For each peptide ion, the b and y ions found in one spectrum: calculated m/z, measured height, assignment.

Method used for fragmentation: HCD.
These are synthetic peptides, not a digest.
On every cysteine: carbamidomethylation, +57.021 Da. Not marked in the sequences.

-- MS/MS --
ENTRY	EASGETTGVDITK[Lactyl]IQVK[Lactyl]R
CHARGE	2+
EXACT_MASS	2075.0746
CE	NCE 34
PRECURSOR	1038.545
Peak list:
175.119|419 y1
201.087|92 b2
288.119|142 b3
375.235|212 y2
474.303|186 y3
602.362|518 y4
715.446|276 y5
915.562|310 y6
1016.610|570 y7
1129.694|274 y8
1244.721|999 y9
1343.789|222 y10
1400.811|912 y11
1501.858|474 y12
1602.906|409 y13

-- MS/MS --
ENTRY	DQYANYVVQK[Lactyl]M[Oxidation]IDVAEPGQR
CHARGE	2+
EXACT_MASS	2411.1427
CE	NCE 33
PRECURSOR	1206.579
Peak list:
175.119|370 y1
244.093|284 b2
407.156|158 b3
457.252|999 y4
478.193|73 b4
586.294|120 y5
657.331|252 y6
755.299|187 b6
756.400|285 y7
871.427|144 y8
984.511|136 y9
1331.662|68 y11
1459.721|122 y12
1558.789|198 y13
1657.858|119 y14

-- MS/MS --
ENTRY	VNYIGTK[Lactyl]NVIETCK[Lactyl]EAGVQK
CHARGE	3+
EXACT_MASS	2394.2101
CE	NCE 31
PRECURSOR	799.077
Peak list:
147.113|999 y1
214.119|769 b2
216.134|249 y4++
275.171|246 y2
374.240|232 y3
377.182|300 b3
431.261|210 y4
481.751|87 b8++
502.298|197 y5
531.285|42 b9++
547.287|85 b5
631.341|125 y6
648.335|39 b6
667.835|330 y11++
831.457|330 y7
962.494|149 b8
991.488|54 y8
1061.030|59 b18++
1061.563|28 b9
1334.662|59 y11

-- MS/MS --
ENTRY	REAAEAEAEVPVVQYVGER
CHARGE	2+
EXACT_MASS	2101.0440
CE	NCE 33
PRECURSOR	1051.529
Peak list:
175.119|999 y1
286.151|203 b2
428.225|145 b4
479.217|174 b9++
557.268|467 b5
757.348|305 b7
828.385|140 b8
949.510|147 y8
957.427|747 b9
1046.563|733 y9
1056.496|707 b10
1145.631|317 y10
1252.617|222 b12
1345.711|339 y12
1351.685|289 b13
1474.754|176 y13
1479.744|180 b14
1545.791|288 y14
1816.908|136 y17
1927.940|137 b18

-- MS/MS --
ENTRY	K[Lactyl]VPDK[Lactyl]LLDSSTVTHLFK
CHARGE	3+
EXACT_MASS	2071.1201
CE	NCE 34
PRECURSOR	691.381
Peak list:
147.113|222 y1
294.181|276 y2
300.192|445 b2
356.697|115 b5++
397.245|18 b3
407.265|190 y3
423.248|26 y7++
510.280|44 y9++
512.271|42 b4
527.295|201 b8++
544.324|292 y4
567.793|30 y10++
614.327|25 b10++
624.335|24 y11++
645.372|477 y5
712.388|383 b5
744.440|257 y6
780.935|96 y13++
825.472|338 b6
838.449|26 y14++
845.488|294 y7
886.975|540 y15++
932.520|312 y8
1019.552|503 y9
1134.579|999 y10
1247.663|704 y11
1360.747|355 y12
1560.863|46 y13
1675.890|48 y14

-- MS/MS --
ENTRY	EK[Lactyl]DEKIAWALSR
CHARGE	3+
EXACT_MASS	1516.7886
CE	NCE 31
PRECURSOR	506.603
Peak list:
175.119|255 y1
188.121|11 y3++
223.640|11 y4++
262.151|153 y2
316.679|69 y5++
330.166|51 b2
351.669|12 b5++
375.235|390 y3
408.211|30 b6++
443.729|12 b7++
445.193|143 b3
446.272|916 y4
536.769|8 b8++
574.235|7 b4
632.352|999 y5
672.346|10 b11++
694.880|3 y11++
702.330|262 b5
703.389|573 y6
815.415|152 b6
816.473|86 y7
886.452|145 b7
1072.531|13 b8
1143.568|4 b9

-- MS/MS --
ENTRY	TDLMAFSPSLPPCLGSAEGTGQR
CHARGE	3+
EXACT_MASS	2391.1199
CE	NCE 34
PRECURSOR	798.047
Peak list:
175.119|988 y1
217.082|112 b2
303.178|141 y2
330.166|999 b3
360.199|190 y3
461.206|516 b4
532.244|413 b5
1232.569|376 y12

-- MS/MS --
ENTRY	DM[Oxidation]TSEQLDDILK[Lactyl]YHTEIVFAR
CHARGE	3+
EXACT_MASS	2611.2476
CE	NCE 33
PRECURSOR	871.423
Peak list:
175.119|764 y1
263.070|758 b2
364.117|283 b3
393.224|249 y3
486.767|152 y8++
605.377|216 y5
668.356|152 y10++
739.340|139 b12++
781.440|517 y12++
835.467|584 y7
838.954|242 y13++
896.467|344 y14++
953.009|437 y15++
972.526|999 y8
1135.589|932 y9
1175.600|194 y19++
1335.706|500 y10
1448.790|586 y11

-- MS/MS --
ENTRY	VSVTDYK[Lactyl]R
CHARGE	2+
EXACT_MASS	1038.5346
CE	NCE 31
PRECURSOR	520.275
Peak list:
175.119|165 y1
187.108|518 b2
286.176|19 b3
327.166|9 y4++
375.235|48 y2
377.690|59 y5++
387.224|47 b4
427.224|23 y6++
538.298|349 y3
653.325|367 y4
665.314|14 b6
754.373|999 y5
853.441|479 y6
940.473|523 y7